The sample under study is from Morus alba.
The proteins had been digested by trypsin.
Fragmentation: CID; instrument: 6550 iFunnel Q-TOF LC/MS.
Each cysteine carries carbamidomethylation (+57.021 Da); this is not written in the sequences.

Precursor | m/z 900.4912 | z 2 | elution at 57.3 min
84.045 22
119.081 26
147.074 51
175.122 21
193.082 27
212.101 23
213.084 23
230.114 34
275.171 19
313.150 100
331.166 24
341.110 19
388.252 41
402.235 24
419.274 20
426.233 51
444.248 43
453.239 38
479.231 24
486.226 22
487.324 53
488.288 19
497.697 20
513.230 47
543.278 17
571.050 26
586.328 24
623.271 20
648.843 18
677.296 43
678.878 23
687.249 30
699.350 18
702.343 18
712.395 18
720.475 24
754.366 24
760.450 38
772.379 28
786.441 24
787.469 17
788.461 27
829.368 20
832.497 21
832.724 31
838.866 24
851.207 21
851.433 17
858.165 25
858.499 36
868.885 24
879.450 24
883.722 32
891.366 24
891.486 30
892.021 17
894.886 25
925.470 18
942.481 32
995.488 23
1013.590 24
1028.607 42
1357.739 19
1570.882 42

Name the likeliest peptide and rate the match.
TQTIEQAGLANSVVIQK 0.90

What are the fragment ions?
[(275.171, "y2+"), (388.252, "y3+"), (487.324, "y4+"), (787.469, "y7+"), (858.499, "y8+"), (1028.607, "y10+"), (678.878, "y13++"), (1570.882, "y15+"), (230.114, "b2+"), (331.166, "b3+"), (444.248, "b4+"), (772.379, "b7+"), (942.481, "b9+"), (212.101, "b2-H2O+"), (213.084, "b2-NH3+"), (313.150, "b3-H2O+"), (426.233, "b4-H2O+"), (754.366, "b7-H2O+"), (925.470, "b9-NH3+"), (891.486, "prec-H2O++"), (84.045, "imm. E-H2O")]